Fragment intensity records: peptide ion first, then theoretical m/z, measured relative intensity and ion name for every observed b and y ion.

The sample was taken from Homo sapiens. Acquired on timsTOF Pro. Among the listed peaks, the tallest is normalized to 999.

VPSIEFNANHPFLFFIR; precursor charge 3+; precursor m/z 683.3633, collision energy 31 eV
470.276 | 807 = y(7)^2+
555.272 | 767 = b(10)^2+
695.424 | 999 = y(5)
761.901 | 927 = y(12)^2+
882.965 | 464 = y(14)^2+
926.481 | 559 = y(15)^2+
937.485 | 424 = b(16)^2+
939.545 | 567 = y(7)
1190.647 | 320 = y(9)
1375.727 | 440 = y(11)

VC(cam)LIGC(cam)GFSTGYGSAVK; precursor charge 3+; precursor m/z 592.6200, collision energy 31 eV
260.106 | 268 = b(2)
373.190 | 311 = b(3)
404.250 | 190 = y(4)
461.272 | 649 = y(5)
486.274 | 333 = b(4)
624.335 | 380 = y(6)
681.357 | 999 = y(7)
703.327 | 298 = b(6)
760.348 | 532 = b(7)
782.404 | 718 = y(8)
869.436 | 182 = y(9)
1073.526 | 497 = y(11)
1290.578 | 208 = y(13)

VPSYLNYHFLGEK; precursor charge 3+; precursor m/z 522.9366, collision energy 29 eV
333.177 | 328 = y(3)
446.261 | 259 = y(4)
561.274 | 567 = b(9)^2+
593.329 | 219 = y(5)
685.841 | 999 = y(11)^2+
730.388 | 408 = y(6)
734.367 | 129 = y(12)^2+
893.452 | 239 = y(7)
1007.495 | 343 = y(8)
1120.579 | 209 = y(9)
1283.642 | 194 = y(10)

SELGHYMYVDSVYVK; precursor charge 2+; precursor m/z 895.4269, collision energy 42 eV
246.181 | 999 = y(2)
387.187 | 350 = b(4)
409.245 | 856 = y(3)
508.313 | 629 = y(4)
524.246 | 675 = b(5)
595.345 | 558 = y(5)
687.310 | 584 = b(6)
710.372 | 318 = y(6)
972.504 | 376 = y(8)
981.413 | 551 = b(8)
1103.544 | 285 = y(9)
1266.608 | 123 = y(10)
1282.541 | 733 = b(11)
1381.609 | 500 = b(12)
1643.741 | 201 = b(14)

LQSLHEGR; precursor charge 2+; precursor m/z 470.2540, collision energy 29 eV
232.140 | 439 = y(2)
361.183 | 689 = y(3)
442.266 | 491 = b(4)
498.242 | 388 = y(4)
611.326 | 740 = y(5)
698.358 | 999 = y(6)
826.417 | 422 = y(7)

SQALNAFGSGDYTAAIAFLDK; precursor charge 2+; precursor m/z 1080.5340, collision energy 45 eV
216.098 | 550 = b(2)
287.135 | 876 = b(3)
375.224 | 442 = y(3)
400.219 | 485 = b(4)
514.262 | 999 = b(5)
522.292 | 565 = y(4)
585.299 | 384 = b(6)
593.329 | 536 = y(5)
706.413 | 442 = y(6)
732.367 | 608 = b(7)
777.451 | 500 = y(7)
789.389 | 478 = b(8)
848.488 | 427 = y(8)
876.421 | 369 = b(9)
1112.599 | 384 = y(10)
1227.626 | 282 = y(11)
1284.647 | 282 = y(12)
1428.701 | 304 = y(14)
1646.806 | 478 = y(16)

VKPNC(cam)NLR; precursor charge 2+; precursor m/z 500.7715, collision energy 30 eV
562.277 | 965 = y(4)
676.320 | 338 = y(5)
713.340 | 319 = b(6)
773.372 | 999 = y(6)
901.467 | 434 = y(7)

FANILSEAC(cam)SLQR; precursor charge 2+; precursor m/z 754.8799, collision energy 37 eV
219.113 | 772 = b(2)
333.156 | 779 = b(3)
416.262 | 467 = y(3)
446.240 | 902 = b(4)
503.294 | 376 = y(4)
559.324 | 357 = b(5)
646.356 | 162 = b(6)
663.324 | 642 = y(5)
734.361 | 603 = y(6)
846.436 | 545 = b(8)
863.404 | 240 = y(7)
950.436 | 798 = y(8)
1063.520 | 999 = y(9)
1176.604 | 746 = y(10)